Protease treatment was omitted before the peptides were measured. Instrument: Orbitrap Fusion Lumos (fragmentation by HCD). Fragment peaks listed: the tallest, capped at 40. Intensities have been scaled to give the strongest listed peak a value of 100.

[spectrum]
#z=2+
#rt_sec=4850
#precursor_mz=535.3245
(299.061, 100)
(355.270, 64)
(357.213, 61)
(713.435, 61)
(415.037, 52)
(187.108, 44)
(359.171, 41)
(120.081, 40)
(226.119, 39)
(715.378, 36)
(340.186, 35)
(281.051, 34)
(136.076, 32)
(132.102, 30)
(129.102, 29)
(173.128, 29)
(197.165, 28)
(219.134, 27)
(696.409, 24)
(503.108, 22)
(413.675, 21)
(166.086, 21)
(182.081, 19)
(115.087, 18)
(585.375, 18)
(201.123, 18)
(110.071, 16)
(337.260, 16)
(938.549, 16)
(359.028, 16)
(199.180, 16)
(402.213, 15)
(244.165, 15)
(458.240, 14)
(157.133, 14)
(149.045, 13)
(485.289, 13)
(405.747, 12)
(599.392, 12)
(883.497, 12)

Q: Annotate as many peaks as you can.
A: 120.081 [immonium F], 132.102 [y1], 337.260 [b3-H2O], 340.186 [y3-NH3], 355.270 [b3], 357.213 [y3], 359.171 [internal PFN], 405.747 [b7^2], 599.392 [b5], 696.409 [b6-NH3], 713.435 [b6], 715.378 [y6], 938.549 [b8]

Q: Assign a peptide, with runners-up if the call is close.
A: KLLPFNPQL [0.99]